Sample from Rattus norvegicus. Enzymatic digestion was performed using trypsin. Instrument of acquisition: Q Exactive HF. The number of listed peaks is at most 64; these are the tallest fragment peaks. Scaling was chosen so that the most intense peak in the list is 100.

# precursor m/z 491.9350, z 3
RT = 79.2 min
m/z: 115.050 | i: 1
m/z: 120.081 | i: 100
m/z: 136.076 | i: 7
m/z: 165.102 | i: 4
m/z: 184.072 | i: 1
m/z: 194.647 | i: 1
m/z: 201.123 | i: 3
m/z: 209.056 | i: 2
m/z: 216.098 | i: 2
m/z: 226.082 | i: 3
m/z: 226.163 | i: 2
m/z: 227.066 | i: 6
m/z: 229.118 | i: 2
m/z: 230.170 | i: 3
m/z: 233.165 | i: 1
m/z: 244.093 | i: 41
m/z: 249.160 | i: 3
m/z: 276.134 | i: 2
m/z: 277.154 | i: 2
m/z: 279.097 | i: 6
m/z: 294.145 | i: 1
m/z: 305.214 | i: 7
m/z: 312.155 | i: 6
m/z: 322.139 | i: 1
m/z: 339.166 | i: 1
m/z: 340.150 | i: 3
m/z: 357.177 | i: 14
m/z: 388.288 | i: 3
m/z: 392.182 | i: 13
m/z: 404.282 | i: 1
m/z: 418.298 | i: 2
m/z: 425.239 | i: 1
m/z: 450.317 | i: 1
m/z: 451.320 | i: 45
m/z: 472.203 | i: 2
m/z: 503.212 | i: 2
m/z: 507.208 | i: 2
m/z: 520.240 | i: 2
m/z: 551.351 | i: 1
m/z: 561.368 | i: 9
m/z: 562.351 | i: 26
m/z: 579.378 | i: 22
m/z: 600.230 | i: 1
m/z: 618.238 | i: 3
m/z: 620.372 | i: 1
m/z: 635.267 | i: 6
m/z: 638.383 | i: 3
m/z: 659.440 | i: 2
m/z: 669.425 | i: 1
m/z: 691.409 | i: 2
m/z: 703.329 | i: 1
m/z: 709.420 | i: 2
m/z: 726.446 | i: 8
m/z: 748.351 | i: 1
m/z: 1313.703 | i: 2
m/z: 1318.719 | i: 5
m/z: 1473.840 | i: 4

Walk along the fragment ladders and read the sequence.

The precursor ion (m/z 491.9350, charge 3+) has a neutral mass of 1472.783 Da.

For the y series, read from the C-terminus and start from water plus a proton (19.018):
y1 451.320: +432.302 = K(+304.21)
y2 579.378: +128.058 = Q
y3 726.446: +147.068 = F
Remainder from the last y ion to MH+: 747.34 = an unresolved gap

b ladder (N-terminus first), start = proton (1.007):
b2 244.093: +243.086 = possibly D + Q, or E + N, or G + W (order not shown)
b3 357.177: +113.084 = L/I
b4 520.240: +163.063 = Y
b5 635.267: +115.027 = D
b6 748.351: +113.084 = L/I
Mass difference, last b ion to MH+ minus H2O: 707.43 = an unresolved gap

These steps get as far as <gap 243.086>LYDLFQK[+304.2071], leaving the gaps open. Mass does not tell L from I, so L stands for either.

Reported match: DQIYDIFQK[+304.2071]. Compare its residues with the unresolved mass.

DQ accounts for the 243.086 gap (calc. 243.086).
Peptide mass: 1472.784 Da (calculated).

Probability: 99%
Matched peaks: 120.081 -> F immonium; 136.076 -> Y immonium; 201.123 -> int DI-28; 216.098 -> a2; 226.082 -> b2-18; 226.163 -> y1(2+); 227.066 -> b2-17; 229.118 -> int DI; 244.093 -> b2; 249.160 -> int IY-28; 276.134 -> int FQ; 277.154 -> int IY; 279.097 -> int YD; 305.214 -> tag ion; 339.166 -> b3-18; 340.150 -> b3-17; 357.177 -> b3; 392.182 -> int IYD; 451.320 -> y1; 503.212 -> b4-17; 520.240 -> b4; 561.368 -> y2-18; 562.351 -> y2-17; 579.378 -> y2; 618.238 -> b5-17; 635.267 -> b5; 709.420 -> y3-17; 726.446 -> y3; 748.351 -> b6